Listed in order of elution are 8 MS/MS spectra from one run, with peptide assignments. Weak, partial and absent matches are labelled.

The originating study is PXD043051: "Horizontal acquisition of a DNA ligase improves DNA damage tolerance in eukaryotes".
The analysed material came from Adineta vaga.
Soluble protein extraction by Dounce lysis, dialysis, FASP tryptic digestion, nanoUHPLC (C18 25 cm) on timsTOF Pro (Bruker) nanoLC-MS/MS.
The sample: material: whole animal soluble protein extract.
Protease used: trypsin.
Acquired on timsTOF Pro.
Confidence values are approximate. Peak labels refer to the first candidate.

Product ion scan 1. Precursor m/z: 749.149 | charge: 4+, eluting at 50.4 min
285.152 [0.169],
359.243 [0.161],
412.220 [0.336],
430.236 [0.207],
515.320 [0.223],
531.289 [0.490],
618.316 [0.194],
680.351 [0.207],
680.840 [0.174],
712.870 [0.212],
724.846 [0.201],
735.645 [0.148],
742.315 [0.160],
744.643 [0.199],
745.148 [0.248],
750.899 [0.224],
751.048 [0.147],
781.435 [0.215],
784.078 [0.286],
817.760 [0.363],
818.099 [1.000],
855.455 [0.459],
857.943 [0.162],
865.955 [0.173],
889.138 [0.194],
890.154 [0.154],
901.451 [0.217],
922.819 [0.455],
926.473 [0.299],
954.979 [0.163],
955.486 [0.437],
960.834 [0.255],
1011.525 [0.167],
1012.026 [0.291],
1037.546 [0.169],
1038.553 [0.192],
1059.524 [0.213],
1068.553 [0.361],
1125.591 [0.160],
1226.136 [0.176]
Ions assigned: y3 +ALR at 359.243; y5 +GD at 531.289; y7 +HI at 781.435; y10 +GAQ at 1037.546; y13²⁺ +GHQ at 680.351; b4 at 430.236; b4-H2O at 412.220; b9-NH3 at 926.473; y10 iso1 at 1038.553
Suggested sequence: INTTLTALDLGYNEIGHQGAQHIGDALR with an M+2 precursor
Confidence: 0.55

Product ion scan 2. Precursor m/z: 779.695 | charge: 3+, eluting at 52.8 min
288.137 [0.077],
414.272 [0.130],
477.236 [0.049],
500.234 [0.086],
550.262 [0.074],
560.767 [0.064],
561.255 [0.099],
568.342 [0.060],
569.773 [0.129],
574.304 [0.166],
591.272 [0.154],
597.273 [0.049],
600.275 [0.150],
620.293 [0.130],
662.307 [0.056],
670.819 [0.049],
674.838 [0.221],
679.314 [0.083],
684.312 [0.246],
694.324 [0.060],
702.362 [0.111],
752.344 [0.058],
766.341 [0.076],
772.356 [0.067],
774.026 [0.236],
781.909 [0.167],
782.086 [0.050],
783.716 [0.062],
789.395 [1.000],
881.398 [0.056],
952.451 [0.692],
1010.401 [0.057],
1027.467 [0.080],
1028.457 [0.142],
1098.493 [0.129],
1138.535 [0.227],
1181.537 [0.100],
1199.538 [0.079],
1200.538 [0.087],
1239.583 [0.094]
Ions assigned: y4 at 414.272; y5 +C[+57.0215] at 574.304; y6 +Q at 702.362; y7 +S at 789.395; y8 +Y at 952.451; y9 +W at 1138.535; y9²⁺ at 569.773; y10 +T at 1239.583; y10²⁺ at 620.293; b6 at 550.262; b10 at 1027.467; b11 +A at 1098.493; b12 +T at 1199.538; b12²⁺ at 600.275; y7-NH3 at 772.356; y9-H2O²⁺ at 560.767; y9-NH3²⁺ at 561.255; b12-H2O at 1181.537; b12-H2O²⁺ at 591.272; b13-H2O²⁺ at 684.312; b14-NH3²⁺ at 766.341; precursor-NH3³⁺ at 774.026; internal TW at 288.137; b12 iso1 at 1200.538
Suggested sequence: GVGAQHSQDFATWYSQC[+57.0215]PGLK
Confidence: 0.90
PTMs: carbamidomethylation on C17; Calculated mass: 2336.0644 Da; Source protein: Pyruvate dehydrogenase E1 component subunit beta (BJG266_LOCUS35482, A0A815HZX5)

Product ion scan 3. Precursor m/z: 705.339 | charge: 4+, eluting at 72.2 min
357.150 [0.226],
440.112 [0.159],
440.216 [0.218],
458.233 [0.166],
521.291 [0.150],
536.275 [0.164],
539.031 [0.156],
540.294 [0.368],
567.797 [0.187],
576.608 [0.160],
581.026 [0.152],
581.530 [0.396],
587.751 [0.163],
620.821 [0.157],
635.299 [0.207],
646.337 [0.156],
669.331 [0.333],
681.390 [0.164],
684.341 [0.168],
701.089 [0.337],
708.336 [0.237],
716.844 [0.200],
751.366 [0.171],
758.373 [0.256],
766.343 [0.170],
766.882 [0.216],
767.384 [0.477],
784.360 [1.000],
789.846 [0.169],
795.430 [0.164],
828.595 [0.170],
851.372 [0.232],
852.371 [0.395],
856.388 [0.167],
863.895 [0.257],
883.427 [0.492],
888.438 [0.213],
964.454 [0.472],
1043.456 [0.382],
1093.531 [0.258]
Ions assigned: y4 at 540.294; y5 +E at 669.331; y6 +D at 784.360; y7 +V at 883.427; y8 +C[+57.0215] at 1043.456; y9²⁺ +M at 587.751; y14²⁺ at 863.895; b5 at 635.299; b7 +TD at 851.372; b8 +I at 964.454; b11³⁺ +KPE at 440.216; b12²⁺ +N at 716.844; b15²⁺ +VLM at 888.438; y6-H2O at 766.343; b12-NH3²⁺ at 708.336; precursor-NH3⁴⁺ at 701.089; internal PENVLM at 684.341
Suggested sequence: C[+57.0215]Q[-17.0265]IIHTDIKPENVLMC[+57.0215]VDEEHVR
Confidence: 0.70

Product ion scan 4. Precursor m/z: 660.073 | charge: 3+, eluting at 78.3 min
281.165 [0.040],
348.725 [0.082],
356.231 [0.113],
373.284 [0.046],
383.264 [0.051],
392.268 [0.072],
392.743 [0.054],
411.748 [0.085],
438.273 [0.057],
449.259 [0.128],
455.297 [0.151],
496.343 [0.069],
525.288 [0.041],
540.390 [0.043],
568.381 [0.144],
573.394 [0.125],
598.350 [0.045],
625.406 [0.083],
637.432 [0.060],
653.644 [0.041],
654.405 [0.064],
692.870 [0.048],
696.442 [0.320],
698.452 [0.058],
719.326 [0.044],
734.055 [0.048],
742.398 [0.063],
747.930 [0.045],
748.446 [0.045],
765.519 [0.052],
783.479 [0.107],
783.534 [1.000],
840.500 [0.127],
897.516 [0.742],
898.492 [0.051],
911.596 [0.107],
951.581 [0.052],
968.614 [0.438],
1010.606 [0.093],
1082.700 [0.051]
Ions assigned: y3 +LLK at 373.284; y5 +SL at 573.394; y7 +PL at 783.534; y7²⁺ at 392.268; y8 +Q at 911.596; y9 +G at 968.614; b3 +K[+57.0215]VA at 356.231; b4 +V at 455.297; b5 +L at 568.381; b6 +G at 625.406; b7 +A at 696.442; b7²⁺ at 348.725; b8 +S at 783.479; b9 +G at 840.500; b10 +G at 897.516; b10²⁺ at 449.259; b11 +I at 1010.606; b13²⁺ +GQ at 598.350; y7-H2O at 765.519; y7-H2O²⁺ at 383.264; y9-NH3 at 951.581; b4-NH3 at 438.273; b9-H2O²⁺ at 411.748; a5 at 540.390; precursor-NH3³⁺ at 654.405; internal PLSLLL at 637.432
Suggested sequence: K[+57.0215]VAVLGASGGIGQPLSLLLK
Confidence: 0.60
Close rivals: [+57.0215]-KVAVLGASGGIGQPLSLLLK, probability 0.15
The fragments leave the site open.

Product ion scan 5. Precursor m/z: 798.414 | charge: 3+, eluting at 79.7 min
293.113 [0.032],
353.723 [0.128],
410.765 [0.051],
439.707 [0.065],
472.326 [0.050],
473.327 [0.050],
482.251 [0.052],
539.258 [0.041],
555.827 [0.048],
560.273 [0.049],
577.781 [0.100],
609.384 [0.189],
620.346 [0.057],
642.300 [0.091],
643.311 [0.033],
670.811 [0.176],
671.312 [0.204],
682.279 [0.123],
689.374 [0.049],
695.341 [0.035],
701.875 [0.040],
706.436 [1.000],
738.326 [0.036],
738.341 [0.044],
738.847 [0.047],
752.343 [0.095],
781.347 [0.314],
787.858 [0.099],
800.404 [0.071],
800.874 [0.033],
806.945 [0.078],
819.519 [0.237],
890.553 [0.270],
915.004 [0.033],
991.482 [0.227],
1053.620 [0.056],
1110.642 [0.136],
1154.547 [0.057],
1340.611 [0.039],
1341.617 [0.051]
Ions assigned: y4 at 472.326; y5 +H at 609.384; y6 +P at 706.436; y6²⁺ at 353.723; y7 +L at 819.519; y8 +A at 890.553; y9 +Y at 1053.620; y10 +G at 1110.642; y10²⁺ at 555.827; y11²⁺ +E at 620.346; y12²⁺ +Y at 701.875; y14²⁺ +PI at 806.945; b7 at 682.279; b8 +V at 781.347; b9²⁺ +P at 439.707; b10 +I at 991.482; b11 +Y at 1154.547; b11²⁺ at 577.781; b12²⁺ +E at 642.300; b13 +G at 1340.611; b13²⁺ at 670.811; b14²⁺ +Y at 752.343; b15²⁺ +A at 787.858; internal YE at 293.113; internal PIYEG at 560.273; b13²⁺ iso1 at 671.312; b13 iso1 at 1341.617
Suggested sequence: GDGVTHDVPIYEGYALPHAILR
Confidence: 0.99
PTMs: none; Calculated mass: 2392.2175 Da

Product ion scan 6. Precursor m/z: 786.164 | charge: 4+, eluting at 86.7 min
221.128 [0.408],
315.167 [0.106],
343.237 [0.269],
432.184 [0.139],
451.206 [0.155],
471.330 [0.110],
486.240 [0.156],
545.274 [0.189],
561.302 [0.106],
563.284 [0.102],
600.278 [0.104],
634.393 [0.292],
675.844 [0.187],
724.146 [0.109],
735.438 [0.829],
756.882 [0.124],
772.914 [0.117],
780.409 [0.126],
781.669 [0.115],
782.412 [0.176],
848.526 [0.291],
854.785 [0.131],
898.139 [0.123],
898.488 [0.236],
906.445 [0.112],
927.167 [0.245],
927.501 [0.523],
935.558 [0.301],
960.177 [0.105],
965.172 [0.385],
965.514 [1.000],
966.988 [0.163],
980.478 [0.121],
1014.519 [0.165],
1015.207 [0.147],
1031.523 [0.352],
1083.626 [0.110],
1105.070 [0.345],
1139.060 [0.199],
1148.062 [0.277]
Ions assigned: no ion series assigned
Suggested sequence: no peptide assigned

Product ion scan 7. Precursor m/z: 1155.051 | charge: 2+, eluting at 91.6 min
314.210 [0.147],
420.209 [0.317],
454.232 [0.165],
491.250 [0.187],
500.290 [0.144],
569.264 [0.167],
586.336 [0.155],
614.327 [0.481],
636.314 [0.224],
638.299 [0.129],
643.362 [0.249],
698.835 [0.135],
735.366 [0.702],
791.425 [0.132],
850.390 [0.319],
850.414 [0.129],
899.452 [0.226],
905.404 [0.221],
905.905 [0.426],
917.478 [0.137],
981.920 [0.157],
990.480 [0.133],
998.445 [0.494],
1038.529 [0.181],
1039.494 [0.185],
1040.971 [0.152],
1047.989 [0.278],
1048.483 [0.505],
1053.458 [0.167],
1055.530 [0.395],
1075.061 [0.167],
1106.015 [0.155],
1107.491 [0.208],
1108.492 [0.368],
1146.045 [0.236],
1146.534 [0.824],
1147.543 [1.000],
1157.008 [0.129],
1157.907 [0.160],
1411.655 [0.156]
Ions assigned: y4 at 420.209; y5 +A at 491.250; y7 +PF at 735.366; y8 +D at 850.390; y10 +EQ at 1107.491; y17²⁺ at 905.404; y18²⁺ +W at 998.445; y19²⁺ +V at 1047.989; b3 +TIV at 314.210; b4 +W at 500.290; b5 +N at 614.327; b8 +GPM at 899.452; b10 +GV at 1055.530; a5 at 586.336; precursor-H2O²⁺ at 1146.045; precursor-NH3²⁺ at 1146.534; y17²⁺ iso1 at 905.905; y19²⁺ iso1 at 1048.483
Suggested sequence: TIVWNGPMGVFEQDPFAS[+27.9949]GTK
Confidence: 0.40
Close rivals: TIVWNGPMGVFEQDPFASGT[+27.9949]K, probability 0.30; TIVWNGPMGVFEQDPFASGTK[+27.9949], probability 0.15
The fragments leave the site open.

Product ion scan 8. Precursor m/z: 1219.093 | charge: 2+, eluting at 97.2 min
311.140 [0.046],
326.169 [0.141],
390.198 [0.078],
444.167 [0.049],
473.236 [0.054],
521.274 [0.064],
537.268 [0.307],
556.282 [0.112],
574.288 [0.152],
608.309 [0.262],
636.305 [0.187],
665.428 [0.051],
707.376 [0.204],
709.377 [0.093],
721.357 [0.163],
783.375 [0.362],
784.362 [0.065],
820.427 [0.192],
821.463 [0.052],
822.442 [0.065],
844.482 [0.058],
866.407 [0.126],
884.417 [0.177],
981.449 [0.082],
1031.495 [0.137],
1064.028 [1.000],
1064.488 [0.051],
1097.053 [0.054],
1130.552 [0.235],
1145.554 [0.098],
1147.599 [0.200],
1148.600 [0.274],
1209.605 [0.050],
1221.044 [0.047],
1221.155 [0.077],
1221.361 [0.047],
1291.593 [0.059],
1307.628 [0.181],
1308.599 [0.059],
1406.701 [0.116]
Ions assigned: y3 +NEK at 390.198; y4 +F at 537.268; y5 +A at 608.309; y6 +V at 707.376; y10 at 1147.599; y11 +C[+57.0215] at 1307.628; y12 +V at 1406.701; y18²⁺ at 1064.028; y19²⁺ +Y at 1145.554; b2 +FY at 311.140; b4 +PL at 521.274; b5 +D at 636.305; b6 +F at 783.375; b7 +T at 884.417; b8 +F at 1031.495; b9 +V at 1130.552; b7-H2O at 866.407; internal PLD at 326.169; internal PLDF at 473.236; internal PLDFT at 574.288; internal PLDFTF at 721.357; y10 iso1 at 1148.600
Suggested sequence: FYPLDFTFVC[+57.0215]PTELVAFNEK
Confidence: 0.99
PTMs: carbamidomethylation on C10; Calculated mass: 2436.1712 Da